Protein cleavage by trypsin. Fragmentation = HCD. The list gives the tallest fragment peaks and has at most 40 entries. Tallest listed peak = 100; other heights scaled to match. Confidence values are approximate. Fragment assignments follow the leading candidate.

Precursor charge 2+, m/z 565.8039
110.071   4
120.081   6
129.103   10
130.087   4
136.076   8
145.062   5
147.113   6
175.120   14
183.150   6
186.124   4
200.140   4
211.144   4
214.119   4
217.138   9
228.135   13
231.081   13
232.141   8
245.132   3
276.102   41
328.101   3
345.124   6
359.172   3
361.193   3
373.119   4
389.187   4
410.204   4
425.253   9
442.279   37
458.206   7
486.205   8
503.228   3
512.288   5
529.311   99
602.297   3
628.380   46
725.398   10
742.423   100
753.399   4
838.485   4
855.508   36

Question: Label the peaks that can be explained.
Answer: 175.12: y1; 232.14: y2; 442.28: y4; 529.31: y5; 628.38: y6; 742.42: y7; 855.51: y8; 145.06: b2; 276.10: b3; 389.19: b4; 503.23: b5; 602.30: b6; 425.25: y4-NH3; 512.29: y5-NH3; 725.40: y7-NH3; 838.49: y8-NH3; 486.21: b5-NH3; 361.19: a4; 183.15: int PI-CO; 186.12: int NV-CO; 200.14: int LN-CO; 211.14: int PI; 214.12: int NV; 217.14: int ML-CO; 228.14: int LN; 245.13: int ML

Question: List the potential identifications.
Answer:
- SGMLNVSPIGR	good
- SGMINVSPIGR	speculative
Mass alone cannot separate the I and L versions.

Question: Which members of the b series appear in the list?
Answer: b2, b3, b4, b5 and b6.

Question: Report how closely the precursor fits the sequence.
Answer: Error +1.7 ppm vs. calculated m/z 565.8030.

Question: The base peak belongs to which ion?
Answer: Peak m/z 742.423 -> y7: the last 7 residues (NVSPIGR), charge 1+.